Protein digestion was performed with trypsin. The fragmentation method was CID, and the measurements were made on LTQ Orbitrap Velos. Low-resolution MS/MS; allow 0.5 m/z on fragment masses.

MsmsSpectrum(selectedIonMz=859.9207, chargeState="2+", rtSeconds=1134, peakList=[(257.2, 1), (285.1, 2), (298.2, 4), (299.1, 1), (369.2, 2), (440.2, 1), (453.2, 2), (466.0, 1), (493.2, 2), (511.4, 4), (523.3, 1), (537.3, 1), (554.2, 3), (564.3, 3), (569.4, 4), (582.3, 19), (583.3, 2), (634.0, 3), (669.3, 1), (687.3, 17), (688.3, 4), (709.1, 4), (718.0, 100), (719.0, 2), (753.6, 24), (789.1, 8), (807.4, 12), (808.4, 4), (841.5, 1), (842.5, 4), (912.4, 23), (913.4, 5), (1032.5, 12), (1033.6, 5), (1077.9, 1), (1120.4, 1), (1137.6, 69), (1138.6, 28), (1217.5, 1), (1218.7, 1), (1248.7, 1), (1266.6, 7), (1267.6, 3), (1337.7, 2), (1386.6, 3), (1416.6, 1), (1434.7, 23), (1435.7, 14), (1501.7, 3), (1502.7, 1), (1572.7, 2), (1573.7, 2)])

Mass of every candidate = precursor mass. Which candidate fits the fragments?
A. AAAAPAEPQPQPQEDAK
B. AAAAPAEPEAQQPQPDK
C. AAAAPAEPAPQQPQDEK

Answer A: AAAAPAEPQPQPQEDAK.

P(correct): 99%
Explained peaks: {"b4": 285.1, "b6": 453.2, "a7": 554.2, "b7-H2O": 564.3, "y10++": 569.4, "b7": 582.3, "b7 isotope": 583.3, "y11++": 634.0, "y6": 687.3, "y6 isotope": 688.3, "y13-H2O++": 709.1, "y13++": 718.0, "y14++": 753.6, "y15++": 789.1, "b9": 807.4, "b9 isotope": 808.4, "y8": 912.4, "y8 isotope": 913.4, "b11": 1032.5, "b11 isotope": 1033.6, "y10": 1137.6, "y10 isotope": 1138.6, "y11": 1266.6, "y11 isotope": 1267.6, "b14": 1386.6, "y13": 1434.7, "y13 isotope": 1435.7, "b15": 1501.7, "b15 isotope": 1502.7, "b16": 1572.7, "b16 isotope": 1573.7}